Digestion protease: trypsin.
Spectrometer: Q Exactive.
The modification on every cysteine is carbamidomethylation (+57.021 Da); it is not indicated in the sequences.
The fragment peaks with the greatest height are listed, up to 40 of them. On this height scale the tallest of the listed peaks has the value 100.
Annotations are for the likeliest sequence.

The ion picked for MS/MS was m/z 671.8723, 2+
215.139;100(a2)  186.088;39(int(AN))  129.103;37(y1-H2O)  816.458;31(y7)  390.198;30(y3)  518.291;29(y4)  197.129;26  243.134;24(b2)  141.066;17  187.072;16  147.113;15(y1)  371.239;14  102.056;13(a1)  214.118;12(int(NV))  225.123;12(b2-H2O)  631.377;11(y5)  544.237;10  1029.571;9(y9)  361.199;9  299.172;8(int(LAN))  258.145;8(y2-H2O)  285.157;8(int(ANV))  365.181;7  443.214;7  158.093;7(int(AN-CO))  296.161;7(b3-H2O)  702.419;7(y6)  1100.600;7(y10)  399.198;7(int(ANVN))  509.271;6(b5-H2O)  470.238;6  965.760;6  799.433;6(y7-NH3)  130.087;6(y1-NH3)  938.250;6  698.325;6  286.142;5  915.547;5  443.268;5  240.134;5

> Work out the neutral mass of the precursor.
By the relation M = (m/z − 1.00728) × 2, M is 1341.730 Da.

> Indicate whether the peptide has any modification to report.
Modifications to report: none.

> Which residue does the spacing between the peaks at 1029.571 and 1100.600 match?
For a gap of 71.029, the match is alanine (A), with residue mass 71.037.

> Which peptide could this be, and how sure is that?
ELANVNAIKNEK, 99%

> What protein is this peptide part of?
Putative ABC transporter substrate-binding protein (TPHV1_330010, A0A0B7GXV5, Treponema phagedenis), residues 315 to 326 (shared; other genes: 1).

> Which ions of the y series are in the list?
y1, y3, y4, y5, y6, y7, y9 and y10.

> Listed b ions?
b2.

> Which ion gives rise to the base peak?
m/z 215.139, ion a2, the first 2 residues (EL), charge 1+, minus CO.